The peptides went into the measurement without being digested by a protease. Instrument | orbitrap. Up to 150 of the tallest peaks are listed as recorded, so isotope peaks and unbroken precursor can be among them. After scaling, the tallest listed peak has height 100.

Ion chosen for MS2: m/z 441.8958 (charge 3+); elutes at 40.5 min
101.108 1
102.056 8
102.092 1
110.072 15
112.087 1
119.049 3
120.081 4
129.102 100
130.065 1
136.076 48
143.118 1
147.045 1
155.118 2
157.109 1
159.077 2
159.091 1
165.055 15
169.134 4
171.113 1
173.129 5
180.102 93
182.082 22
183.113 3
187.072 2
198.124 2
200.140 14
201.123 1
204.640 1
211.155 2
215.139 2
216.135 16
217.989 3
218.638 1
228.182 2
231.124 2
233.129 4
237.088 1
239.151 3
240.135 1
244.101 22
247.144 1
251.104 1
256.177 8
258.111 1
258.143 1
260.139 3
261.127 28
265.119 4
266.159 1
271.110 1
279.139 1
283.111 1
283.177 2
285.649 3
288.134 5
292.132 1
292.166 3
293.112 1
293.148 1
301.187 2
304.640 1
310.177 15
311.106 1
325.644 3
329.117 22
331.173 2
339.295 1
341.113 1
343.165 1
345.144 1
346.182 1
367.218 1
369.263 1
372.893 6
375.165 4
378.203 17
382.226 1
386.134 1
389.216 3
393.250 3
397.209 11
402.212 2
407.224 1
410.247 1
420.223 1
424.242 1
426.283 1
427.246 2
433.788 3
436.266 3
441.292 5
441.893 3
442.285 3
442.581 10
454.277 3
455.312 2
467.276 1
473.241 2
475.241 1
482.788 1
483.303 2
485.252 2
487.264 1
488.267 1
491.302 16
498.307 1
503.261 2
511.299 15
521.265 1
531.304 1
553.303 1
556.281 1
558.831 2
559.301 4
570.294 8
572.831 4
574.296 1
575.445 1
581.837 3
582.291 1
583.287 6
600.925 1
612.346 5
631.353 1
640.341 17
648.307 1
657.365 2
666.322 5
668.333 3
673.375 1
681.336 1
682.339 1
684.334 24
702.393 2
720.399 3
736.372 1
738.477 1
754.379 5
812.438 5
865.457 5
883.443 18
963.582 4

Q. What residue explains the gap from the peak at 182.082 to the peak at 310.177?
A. They sit 128.095 apart, and that matches lysine (K) (residue mass 128.095).

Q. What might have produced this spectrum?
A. RVPTGENPYKY
How sure: 0.99

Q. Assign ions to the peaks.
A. [(182.082, "y1 +Y"), (310.177, "y2 +K"), (473.241, "y3 +Y"), (570.294, "y4 +P"), (285.649, "y4^2"), (684.334, "y5 +N"), (256.177, "b2 +RV"), (454.277, "b4 +PT"), (511.299, "b5 +G"), (640.341, "b6 +E"), (754.379, "b7 +N"), (292.166, "y2-H2O"), (293.148, "y2-NH3"), (239.151, "b2-NH3"), (120.081, "b2-NH3^2"), (436.266, "b4-H2O"), (218.638, "b4-H2O^2"), (736.372, "b7-H2O"), (228.182, "a2"), (426.283, "a4"), (483.303, "a5"), (612.346, "a6"), (441.893, "parent^3"), (375.165, "int NPY"), (389.216, "int PYK"), (503.261, "int NPYK"), (101.108, "Imm-K"), (102.056, "Imm-E"), (112.087, "Imm-R-NH3"), (136.076, "Imm-Y")]

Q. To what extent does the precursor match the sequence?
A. m/z (calc) = 441.8946; error = +2.8 ppm.

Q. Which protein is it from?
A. Zinc finger protein 45 (ZNF45, Q02386), residues 240 to 250.

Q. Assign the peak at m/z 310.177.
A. Ion y2 is the peak at m/z 310.177: the last 2 residues (KY), charge 1+.